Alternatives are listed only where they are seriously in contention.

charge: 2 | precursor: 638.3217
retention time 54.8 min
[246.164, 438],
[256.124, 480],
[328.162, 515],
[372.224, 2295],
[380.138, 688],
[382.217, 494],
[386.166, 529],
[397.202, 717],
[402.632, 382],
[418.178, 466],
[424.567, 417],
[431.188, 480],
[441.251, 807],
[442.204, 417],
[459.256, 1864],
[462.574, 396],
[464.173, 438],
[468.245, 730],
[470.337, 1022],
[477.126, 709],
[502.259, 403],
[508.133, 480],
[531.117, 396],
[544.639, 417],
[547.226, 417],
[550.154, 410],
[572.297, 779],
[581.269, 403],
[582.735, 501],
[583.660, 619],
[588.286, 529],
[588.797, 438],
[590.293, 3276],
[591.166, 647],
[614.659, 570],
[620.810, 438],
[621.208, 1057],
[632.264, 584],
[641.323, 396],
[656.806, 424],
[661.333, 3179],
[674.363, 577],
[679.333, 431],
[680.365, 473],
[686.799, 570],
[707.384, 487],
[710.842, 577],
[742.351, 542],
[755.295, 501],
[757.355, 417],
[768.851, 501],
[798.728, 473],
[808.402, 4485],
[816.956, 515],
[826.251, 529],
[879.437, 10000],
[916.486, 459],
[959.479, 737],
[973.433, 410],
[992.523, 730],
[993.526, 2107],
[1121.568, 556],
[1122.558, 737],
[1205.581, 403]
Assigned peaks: y4 372.224; y5 459.256; y6 590.293; y7 661.333; y8 808.402; y9 879.437; y10 992.523; y11 1121.568; b5 468.245
Putative IDs:
1. GPELAFAMSGPAK, probability 99%
Mods: none | Formula: C57H90N14O17S | Mass error: -3.2 ppm | Bonds covered: 8 of 12 | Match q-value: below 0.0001 | Order not fixed by the main ion series: G1-P2, G10-K13

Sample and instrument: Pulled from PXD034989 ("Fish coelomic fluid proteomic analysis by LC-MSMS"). Peptides were produced with trypsin as the protease. Instrument: timsTOF Pro.